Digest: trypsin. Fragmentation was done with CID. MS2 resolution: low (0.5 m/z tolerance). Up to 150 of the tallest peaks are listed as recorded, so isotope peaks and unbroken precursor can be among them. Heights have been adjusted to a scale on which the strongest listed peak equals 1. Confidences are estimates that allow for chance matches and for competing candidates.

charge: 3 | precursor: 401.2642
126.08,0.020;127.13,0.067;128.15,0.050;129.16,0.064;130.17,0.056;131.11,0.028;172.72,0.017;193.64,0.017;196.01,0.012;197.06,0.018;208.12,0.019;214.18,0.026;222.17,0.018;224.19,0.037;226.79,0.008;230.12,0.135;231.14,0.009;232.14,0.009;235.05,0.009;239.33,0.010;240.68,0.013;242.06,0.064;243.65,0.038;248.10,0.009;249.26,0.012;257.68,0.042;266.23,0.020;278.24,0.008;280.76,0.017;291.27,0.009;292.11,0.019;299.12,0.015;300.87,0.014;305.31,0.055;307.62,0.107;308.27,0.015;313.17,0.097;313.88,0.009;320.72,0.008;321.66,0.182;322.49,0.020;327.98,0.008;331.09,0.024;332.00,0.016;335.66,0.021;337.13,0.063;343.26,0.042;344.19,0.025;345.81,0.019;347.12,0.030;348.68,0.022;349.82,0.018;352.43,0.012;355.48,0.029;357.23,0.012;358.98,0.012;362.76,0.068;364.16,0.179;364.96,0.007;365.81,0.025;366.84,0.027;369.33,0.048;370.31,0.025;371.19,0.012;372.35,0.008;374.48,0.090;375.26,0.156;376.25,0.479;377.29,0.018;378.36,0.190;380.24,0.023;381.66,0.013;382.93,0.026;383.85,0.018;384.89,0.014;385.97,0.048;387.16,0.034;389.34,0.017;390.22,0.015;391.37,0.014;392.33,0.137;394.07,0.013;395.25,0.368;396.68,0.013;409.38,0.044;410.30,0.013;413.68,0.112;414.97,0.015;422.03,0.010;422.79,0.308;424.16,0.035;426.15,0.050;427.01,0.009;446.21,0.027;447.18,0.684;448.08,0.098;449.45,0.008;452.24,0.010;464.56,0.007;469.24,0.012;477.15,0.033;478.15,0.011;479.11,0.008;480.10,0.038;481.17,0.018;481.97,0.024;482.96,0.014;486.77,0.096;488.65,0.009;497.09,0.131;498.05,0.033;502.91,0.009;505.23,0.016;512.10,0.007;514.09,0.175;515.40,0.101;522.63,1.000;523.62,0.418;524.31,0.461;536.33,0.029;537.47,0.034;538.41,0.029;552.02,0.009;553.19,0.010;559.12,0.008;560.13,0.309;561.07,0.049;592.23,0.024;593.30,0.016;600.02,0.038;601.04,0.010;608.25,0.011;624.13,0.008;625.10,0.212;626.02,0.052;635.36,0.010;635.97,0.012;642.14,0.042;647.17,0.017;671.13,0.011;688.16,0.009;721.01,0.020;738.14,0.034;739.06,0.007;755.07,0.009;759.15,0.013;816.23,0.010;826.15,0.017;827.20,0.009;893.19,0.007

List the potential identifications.
[TMT6plex]-RGAQLAK[TMT6plex] (98%)

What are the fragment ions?
447.18 -> y2, 376.25 -> y1, 395.25 -> precursor-H2O^3, 560.13 -> y3, 378.36 -> b5^2, 321.66 -> b4^2, 514.09 -> b3, 497.09 -> b3-NH3, 413.68 -> b6^2, 448.08 -> y2 13C, 313.17 -> b4-NH3^2 or b4-H2O^2, 426.15 -> b2-NH3, 561.07 -> y3 13C, 642.14 -> b4, 498.05 -> b3-NH3 13C, 380.24 -> y5^2, 377.29 -> y1 13C, 427.01 -> b2-NH3 13C

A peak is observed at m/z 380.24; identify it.
Peak at m/z 380.24, assigned y5^2: the last 5 residues (AQLAK), charge 2+.

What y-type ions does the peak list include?
y1, y2, y3 and y5.

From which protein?
U2 small nuclear ribonucleoprotein A' (Snrpa1, P57784), residues 166 to 172.

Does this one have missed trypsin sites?
1; cleavage was missed after R1.